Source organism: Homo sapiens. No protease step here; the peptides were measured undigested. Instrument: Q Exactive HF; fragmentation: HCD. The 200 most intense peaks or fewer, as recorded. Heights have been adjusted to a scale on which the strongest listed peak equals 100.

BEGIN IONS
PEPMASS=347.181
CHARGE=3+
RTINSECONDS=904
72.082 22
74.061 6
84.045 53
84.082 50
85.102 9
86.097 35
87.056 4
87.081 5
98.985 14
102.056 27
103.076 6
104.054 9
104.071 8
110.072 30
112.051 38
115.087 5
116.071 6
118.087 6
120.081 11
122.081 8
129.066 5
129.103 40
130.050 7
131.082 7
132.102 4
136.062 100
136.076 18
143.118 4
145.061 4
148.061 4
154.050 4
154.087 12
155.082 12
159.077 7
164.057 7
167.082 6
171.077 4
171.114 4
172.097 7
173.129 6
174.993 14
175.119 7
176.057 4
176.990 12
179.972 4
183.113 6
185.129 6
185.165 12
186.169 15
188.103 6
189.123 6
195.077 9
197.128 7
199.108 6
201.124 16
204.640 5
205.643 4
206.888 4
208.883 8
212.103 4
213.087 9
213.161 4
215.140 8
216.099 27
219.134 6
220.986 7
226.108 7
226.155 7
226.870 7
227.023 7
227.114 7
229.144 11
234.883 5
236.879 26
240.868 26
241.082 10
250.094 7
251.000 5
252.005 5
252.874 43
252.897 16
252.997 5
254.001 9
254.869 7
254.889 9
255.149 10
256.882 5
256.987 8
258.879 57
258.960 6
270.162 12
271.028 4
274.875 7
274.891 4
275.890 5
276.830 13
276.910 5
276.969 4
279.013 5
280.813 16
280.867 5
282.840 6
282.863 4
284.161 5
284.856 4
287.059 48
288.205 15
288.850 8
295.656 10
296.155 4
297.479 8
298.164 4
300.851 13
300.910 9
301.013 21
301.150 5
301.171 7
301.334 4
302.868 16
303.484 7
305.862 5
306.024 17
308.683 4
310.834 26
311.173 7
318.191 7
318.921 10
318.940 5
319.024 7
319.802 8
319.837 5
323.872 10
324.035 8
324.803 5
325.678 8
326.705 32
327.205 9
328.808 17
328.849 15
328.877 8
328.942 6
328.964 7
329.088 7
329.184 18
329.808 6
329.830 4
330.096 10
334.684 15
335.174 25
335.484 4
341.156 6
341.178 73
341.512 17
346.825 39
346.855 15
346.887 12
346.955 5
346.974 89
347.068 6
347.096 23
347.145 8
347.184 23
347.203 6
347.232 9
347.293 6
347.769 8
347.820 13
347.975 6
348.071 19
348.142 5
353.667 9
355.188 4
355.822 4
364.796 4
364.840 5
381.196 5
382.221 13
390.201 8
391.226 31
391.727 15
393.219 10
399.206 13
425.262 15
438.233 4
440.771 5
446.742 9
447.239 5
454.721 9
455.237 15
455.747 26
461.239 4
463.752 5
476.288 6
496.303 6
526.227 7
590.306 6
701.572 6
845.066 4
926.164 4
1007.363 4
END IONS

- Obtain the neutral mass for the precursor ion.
  First m/z − 1.00728, then × 3: 1038.521 Da.

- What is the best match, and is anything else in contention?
  EEERAHRL
Estimated confidence: 0.99
Runners-up: nothing close

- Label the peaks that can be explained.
  - prec-H2O+++, 341.178
- imm(E-H2O), 84.045
- imm(L/I), 86.097
- y5++, 326.705
- y6++, 391.226
- imm(H), 110.072
- a1, 102.056
- y7++, 455.747
- prec+++, 347.184
- prec-H2O+++ isotope, 341.512
- y2, 288.205
- y6++ isotope, 391.727
- y3, 425.262
- y6-H2O++, 382.221
- b2-H2O, 241.082
- b7++, 454.721
- y7-H2O++, 446.742
- y5++ isotope, 327.205
- b4-H2O, 526.227
- y5-NH3++, 318.191
- y4, 496.303
- y7-H2O++ isotope, 447.239
- y1, 132.102

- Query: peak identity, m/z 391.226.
  The ion at m/z 391.226 is y6++, corresponding to the last 6 residues (ERAHRL), charge 2+.

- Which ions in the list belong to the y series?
  y1, y2, y3, y4, y5, y6 and y7.

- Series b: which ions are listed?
  b7.